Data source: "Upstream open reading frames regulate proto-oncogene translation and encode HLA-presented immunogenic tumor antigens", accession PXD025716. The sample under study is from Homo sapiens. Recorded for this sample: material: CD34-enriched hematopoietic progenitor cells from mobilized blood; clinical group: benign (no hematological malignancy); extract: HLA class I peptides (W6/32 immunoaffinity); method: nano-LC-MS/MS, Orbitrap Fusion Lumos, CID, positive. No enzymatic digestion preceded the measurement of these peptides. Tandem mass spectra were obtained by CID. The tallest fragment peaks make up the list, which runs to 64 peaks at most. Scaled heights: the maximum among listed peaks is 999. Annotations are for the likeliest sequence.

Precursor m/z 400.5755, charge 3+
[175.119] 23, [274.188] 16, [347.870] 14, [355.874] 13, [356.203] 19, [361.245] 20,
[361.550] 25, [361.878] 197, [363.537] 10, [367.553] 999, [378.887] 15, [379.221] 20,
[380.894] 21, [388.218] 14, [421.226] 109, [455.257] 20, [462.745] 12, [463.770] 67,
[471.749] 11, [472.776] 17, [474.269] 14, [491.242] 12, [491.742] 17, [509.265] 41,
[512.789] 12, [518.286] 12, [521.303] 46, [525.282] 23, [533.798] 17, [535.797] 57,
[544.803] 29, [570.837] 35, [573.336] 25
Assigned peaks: 274.188 = y2; 573.336 = y5; 463.770 = b7^2; 455.257 = b7-NH3^2
Peptide: RRWKGLERV
Conf.: good
Modified residues: none | Formula: C53H90N20O12 | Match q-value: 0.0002 | Source protein: E3 ubiquitin-protein ligase RNF213 (RNF213, Q63HN8)